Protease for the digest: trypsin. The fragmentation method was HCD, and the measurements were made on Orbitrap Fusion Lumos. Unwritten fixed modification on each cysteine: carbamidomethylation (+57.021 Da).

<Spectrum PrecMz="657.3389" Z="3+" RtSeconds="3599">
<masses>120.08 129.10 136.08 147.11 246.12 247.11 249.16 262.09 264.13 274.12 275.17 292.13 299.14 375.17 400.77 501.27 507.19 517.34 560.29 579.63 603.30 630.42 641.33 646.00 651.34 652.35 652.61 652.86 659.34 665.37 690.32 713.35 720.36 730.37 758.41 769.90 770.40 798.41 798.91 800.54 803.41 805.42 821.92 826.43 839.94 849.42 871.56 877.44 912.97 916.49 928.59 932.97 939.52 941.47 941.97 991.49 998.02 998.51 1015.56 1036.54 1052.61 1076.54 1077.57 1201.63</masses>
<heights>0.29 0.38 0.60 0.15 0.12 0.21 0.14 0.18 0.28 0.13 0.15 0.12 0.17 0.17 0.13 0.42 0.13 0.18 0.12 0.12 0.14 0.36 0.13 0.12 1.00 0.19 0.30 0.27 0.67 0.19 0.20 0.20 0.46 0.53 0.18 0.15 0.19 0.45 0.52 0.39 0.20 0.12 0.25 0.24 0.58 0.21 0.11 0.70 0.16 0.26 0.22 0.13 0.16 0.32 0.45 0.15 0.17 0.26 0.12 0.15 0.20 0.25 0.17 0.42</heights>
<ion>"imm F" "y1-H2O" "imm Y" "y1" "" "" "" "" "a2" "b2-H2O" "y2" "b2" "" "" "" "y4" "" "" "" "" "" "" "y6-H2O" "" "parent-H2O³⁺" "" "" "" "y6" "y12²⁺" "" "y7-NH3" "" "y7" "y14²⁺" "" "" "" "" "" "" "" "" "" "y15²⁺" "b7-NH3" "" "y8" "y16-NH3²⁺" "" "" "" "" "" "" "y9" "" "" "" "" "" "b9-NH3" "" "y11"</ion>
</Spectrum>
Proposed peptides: {"QYYSVKPLNFAGTPEQK": "very strong, 99%"}
Mods: none
Monoisotopic mass: 1968.9945 Da
Error: +0.2 ppm
Backbone bonds with an ion: 11 of 16
Likely interfering peptide: IVSRPEELREDDVGTGAGLLEIKK/4 at m/z 656.86, with y4 at 517.34, y5 at 630.42, y8 at 871.56, y9 at 928.59